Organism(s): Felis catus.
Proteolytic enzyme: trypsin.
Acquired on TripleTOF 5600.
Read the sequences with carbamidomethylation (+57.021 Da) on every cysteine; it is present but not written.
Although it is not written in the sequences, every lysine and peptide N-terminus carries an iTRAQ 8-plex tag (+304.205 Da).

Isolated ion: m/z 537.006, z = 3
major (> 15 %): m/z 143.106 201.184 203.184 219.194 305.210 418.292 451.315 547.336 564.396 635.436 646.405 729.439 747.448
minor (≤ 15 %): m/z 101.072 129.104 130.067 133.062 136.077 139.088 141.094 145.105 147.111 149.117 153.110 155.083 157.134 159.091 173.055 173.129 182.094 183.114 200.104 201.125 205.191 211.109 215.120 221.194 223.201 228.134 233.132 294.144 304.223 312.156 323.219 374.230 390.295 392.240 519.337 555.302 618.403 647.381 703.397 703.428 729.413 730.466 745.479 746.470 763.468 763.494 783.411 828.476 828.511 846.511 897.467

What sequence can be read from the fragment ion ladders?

Precursor m/z 537.006 at 3+ works out to 1607.996 Da neutral mass.

y series, C-terminal residue first, counted from water plus a proton (19.018):
y1 451.315: +432.297 = K(+304.21)
y2 564.396: +113.081 = L/I
y3 635.436: +71.040 = A
y4 763.494: +128.058 = Q
Gap between the last y ion and the whole peptide (MH+): 845.51 = a stretch of undetermined residues

The b series is read from the N-terminus and starts from a proton (1.007):
b1 418.292: +417.285 = L/I with the terminal +304.21
b2 547.336: +129.044 = E
b3 646.405: +99.069 = V
b4 747.448: +101.043 = T
b5 846.511: +99.063 = V

The peptide that matches is LEVTVQALK, with a calculated mass of 1608.007 Da. The ladders do not distinguish L from I.

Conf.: near certain, 99%
Marked peaks: 451.32 = y1; 564.40 = y2; 635.44 = y3; 763.49 = y4; 418.29 = b1; 547.34 = b2; 646.41 = b3; 747.45 = b4; 846.51 = b5; 745.48 = y4-H2O; 746.47 = y4-NH3; 729.44 = b4-H2O; 828.51 = b5-H2O; 390.30 = a1; 519.34 = a2; 618.40 = a3; 228.13 = internal-VQ; 305.21 = whole tag